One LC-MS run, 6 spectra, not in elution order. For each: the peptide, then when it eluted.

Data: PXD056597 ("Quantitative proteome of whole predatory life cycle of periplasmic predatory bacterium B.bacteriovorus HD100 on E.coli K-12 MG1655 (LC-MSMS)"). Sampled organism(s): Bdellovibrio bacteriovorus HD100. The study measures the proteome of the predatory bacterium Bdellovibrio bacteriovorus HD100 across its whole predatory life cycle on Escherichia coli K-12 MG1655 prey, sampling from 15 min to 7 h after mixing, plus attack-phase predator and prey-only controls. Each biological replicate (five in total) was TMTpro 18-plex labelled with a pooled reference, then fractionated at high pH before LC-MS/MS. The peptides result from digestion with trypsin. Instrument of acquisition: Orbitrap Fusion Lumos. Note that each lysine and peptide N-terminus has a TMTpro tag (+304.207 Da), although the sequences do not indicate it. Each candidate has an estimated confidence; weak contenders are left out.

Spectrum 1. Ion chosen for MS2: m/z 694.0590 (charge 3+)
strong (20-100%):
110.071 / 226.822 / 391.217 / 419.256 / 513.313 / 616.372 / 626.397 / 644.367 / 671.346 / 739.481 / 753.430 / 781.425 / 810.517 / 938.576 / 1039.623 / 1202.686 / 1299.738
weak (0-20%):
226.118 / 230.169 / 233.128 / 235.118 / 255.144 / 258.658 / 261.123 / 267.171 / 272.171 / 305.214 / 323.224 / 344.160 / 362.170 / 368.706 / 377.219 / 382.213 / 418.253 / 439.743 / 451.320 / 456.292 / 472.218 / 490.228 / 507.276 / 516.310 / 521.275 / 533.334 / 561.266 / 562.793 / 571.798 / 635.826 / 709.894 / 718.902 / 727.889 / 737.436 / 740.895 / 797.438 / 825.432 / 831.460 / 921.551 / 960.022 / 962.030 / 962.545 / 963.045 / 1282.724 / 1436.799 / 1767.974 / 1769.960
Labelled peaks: 272.171 y2 | 456.292 y4 | 513.313 y5 | 626.397 y6 | 739.481 y7 | 810.517 y8 | 938.576 y9 | 1039.623 y10 | 1202.686 y11 | 1299.738 y12 | 1436.799 y13 | 718.902 y13²⁺ | 831.460 y15²⁺ | 419.256 b1 | 516.310 b2 | 644.367 b3 | 781.425 b4 | 391.217 b4²⁺ | 439.743 b5²⁺ | 521.275 b6²⁺ | 571.798 b7²⁺ | 635.826 b8²⁺ | 671.346 b9²⁺ | 727.889 b10²⁺ | 255.144 y2-NH3 | 921.551 y9-NH3 | 709.894 y13-H2O²⁺ | 382.213 b4-H2O²⁺ | 562.793 b7-H2O²⁺ | 616.372 a3 | 753.430 a4 | 226.118 internal-PQ | 233.128 internal-PY-CO | 235.118 internal-HP | 261.123 internal-PY | 344.160 internal-PYT-H2O | 362.170 internal-PYT | 490.228 internal-PYTQ | 561.266 internal-PYTQA | 110.071 imm(H) | 305.214 tag ion
Best match: NPQHPYTQALIGAIPR
Probability correct: 0.99
Could also be: nothing close
RT: 65.0 min

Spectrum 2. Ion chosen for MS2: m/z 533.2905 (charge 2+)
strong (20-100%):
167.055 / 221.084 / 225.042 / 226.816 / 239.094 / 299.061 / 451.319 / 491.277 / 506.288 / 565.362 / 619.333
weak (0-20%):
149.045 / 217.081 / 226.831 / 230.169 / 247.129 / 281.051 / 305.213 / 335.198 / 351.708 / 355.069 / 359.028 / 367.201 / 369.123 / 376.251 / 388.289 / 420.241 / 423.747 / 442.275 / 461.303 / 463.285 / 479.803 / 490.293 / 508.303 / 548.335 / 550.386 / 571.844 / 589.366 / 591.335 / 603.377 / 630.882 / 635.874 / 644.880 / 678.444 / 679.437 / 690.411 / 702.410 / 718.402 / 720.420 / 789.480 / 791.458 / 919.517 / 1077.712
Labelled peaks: 247.129 y2 | 420.241 b1 | 491.277 b2 | 619.333 b3 | 718.402 b4 | 463.285 a2 | 591.335 a3 | 690.411 a4 | 305.213 tag ion
Best match: DAQVTDL
Probability correct: 0.85
Could also be: nothing close
RT: 55.3 min

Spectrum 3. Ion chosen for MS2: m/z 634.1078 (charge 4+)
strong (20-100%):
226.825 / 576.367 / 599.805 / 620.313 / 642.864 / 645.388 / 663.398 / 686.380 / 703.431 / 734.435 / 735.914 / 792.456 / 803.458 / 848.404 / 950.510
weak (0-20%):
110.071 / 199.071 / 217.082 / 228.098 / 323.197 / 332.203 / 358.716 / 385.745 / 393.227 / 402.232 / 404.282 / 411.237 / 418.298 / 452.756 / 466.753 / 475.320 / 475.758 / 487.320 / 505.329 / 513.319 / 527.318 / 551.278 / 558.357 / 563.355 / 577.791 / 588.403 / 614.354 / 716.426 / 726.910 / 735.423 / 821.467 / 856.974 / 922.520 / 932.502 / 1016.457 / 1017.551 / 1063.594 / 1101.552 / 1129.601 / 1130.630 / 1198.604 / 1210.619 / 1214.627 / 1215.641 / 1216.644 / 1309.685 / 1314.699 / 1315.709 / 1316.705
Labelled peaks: 385.745 y3²⁺ | 614.354 y7²⁺ | 642.864 y8²⁺ | 686.380 y9²⁺ | 735.914 y10²⁺ | 792.456 y11²⁺ | 856.974 y12²⁺ | 418.298 b1 | 505.329 b2 | 576.367 b3 | 663.398 b4 | 734.435 b5 | 821.467 b6 | 950.510 b7 | 1063.594 b8 | 726.910 y10-H2O²⁺ | 487.320 b2-H2O | 558.357 b3-H2O | 645.388 b4-H2O | 716.426 b5-H2O | 803.458 b6-H2O | 932.502 b7-H2O | 922.520 a7 | 199.071 internal-SE-H2O | 217.082 internal-SE
Best match: ISASASEIVSGTLQDYKR
Probability correct: 0.99
Could also be: nothing close
RT: 78.1 min

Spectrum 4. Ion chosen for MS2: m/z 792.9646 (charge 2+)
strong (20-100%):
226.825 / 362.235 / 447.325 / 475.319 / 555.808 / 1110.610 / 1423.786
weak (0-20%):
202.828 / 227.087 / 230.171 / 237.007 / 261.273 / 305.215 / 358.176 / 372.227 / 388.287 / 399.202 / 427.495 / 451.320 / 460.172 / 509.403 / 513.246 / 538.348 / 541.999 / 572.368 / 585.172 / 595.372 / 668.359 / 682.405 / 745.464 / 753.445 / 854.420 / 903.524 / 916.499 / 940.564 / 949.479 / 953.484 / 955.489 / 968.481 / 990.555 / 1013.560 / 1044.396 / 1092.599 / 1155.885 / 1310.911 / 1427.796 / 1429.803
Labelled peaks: 451.320 y1 | 538.348 y2 | 595.372 y3 | 682.405 y4 | 753.445 y5 | 916.499 y6 | 1013.560 y7 | 1110.610 y8 | 555.808 y8²⁺ | 362.235 b1 | 475.319 b2 | 572.368 b3 | 903.524 b6 | 990.555 b7 | 1092.599 y8-H2O | 447.325 a2 | 358.176 internal-PPY | 305.215 tag ion
Best match: GIPPYASGSK
Probability correct: 0.99
Could also be: nothing close
RT: 53.7 min

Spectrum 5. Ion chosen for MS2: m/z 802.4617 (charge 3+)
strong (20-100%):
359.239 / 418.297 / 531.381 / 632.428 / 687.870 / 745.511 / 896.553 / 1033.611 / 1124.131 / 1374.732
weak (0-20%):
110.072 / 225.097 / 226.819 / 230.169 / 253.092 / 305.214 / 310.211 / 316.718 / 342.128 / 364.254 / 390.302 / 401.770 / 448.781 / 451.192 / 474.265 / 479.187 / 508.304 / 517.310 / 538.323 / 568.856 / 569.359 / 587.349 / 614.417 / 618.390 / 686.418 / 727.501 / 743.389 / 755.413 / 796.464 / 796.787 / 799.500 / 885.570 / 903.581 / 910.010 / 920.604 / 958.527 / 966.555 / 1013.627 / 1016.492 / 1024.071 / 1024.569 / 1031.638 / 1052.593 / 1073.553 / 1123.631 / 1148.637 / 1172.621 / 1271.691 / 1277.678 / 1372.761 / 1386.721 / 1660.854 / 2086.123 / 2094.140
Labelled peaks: 359.239 y3 | 474.265 y4 | 587.349 y5 | 686.418 y6 | 799.500 y7 | 896.553 y8 | 448.781 y8²⁺ | 1033.611 y9 | 517.310 y9²⁺ | 1148.637 y10 | 1277.678 y11 | 1374.732 y12 | 687.870 y12²⁺ | 1660.854 y15 | 418.297 b1 | 531.381 b2 | 632.428 b3 | 745.511 b4 | 903.581 b6 | 1031.638 b7 | 1372.761 b10 | 755.413 b11²⁺ | 910.010 b14²⁺ | 966.555 b15²⁺ | 1024.071 b16²⁺ | 508.304 y9-H2O²⁺ | 743.389 y13-NH3²⁺ | 614.417 b3-H2O | 727.501 b4-H2O | 885.570 b6-H2O | 1013.627 b7-H2O | 390.302 a1 | 796.787 prec-NH3³⁺ | 225.097 internal-DH-CO | 253.092 internal-DH | 310.211 internal-PIV | 342.128 internal-PED | 479.187 internal-PEDH | 538.323 internal-PIVLD | 110.072 imm(H) | 305.214 tag ion | 1024.569 b16²⁺ iso1
Best match: IITIGTQPEDHPIVLDIAR
Probability correct: 0.99
Could also be: nothing close
RT: 83.0 min

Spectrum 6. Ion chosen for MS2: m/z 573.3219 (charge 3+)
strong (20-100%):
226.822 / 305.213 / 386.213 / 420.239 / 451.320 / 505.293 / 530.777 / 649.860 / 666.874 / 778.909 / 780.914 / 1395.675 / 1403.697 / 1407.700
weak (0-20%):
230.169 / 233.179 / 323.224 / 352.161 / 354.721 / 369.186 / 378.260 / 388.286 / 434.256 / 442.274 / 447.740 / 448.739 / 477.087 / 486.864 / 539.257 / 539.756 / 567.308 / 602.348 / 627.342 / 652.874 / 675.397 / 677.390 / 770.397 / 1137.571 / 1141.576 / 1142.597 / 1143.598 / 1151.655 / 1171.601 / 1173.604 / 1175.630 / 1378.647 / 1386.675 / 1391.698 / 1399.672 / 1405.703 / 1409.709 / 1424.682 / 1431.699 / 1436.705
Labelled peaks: 386.213 y3 | 1151.655 y7 | 649.860 y8²⁺ | 420.239 b1 | 567.308 b2 | 602.348 b5²⁺ | 666.874 b6²⁺ | 369.186 y3-NH3 | 305.213 tag ion
Best match: DFFGKEPNR
Probability correct: 0.95
Could also be: nothing close
RT: 57.8 min